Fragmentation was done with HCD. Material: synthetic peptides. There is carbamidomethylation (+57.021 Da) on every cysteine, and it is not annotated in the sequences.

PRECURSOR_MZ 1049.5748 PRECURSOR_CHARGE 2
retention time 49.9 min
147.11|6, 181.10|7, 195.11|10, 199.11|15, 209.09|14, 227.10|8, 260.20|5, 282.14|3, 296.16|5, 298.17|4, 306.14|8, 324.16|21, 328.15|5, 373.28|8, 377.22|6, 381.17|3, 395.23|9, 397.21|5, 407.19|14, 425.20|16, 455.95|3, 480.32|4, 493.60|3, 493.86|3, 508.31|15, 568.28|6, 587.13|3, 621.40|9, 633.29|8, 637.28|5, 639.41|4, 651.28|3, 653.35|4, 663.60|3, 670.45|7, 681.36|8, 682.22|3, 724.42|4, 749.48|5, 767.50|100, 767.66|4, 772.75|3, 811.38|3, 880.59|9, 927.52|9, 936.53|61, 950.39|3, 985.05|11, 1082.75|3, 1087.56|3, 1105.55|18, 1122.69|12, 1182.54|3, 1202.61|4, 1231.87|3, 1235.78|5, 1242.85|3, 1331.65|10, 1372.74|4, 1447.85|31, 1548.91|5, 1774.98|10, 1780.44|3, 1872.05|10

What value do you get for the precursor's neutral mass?
A neutral mass of 2097.135 Da follows from (m/z − 1.00728) × 2.

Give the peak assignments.
y1 at 147.11, int(PP) at 195.11, a2 at 199.11, b2-H2O at 209.09, b2 at 227.10, y2 at 260.20, int(PPS) at 282.14, a3 at 296.16, int(PSI) at 298.17, b3-H2O at 306.14, b3 at 324.16, y3 at 373.28, int(LPPS) at 395.23, int(PPET) at 425.20, int(PPSIL) at 508.31, int(PPSILL) at 621.40, b6-H2O at 633.29, int(PPETPD) at 637.28, y6 at 670.45, int(PDINQL) at 681.36, y13++ at 724.42, y7 at 767.50, y8 at 880.59, y17-H2O++ at 927.52, y17++ at 936.53, y18++ at 985.05, y10 at 1122.69, y11 at 1235.78, b12 at 1331.65, y13 at 1447.85, y14 at 1548.91, y16 at 1774.98, y17 at 1872.05

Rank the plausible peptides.
EPPPETPDINQLPPSILLK
Match confidence: almost certain

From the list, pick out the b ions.
b2, b3 and b12.

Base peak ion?
The peak at m/z 767.50 is the ion y7, which here means the last 7 residues (PPSILLK), charge 1+.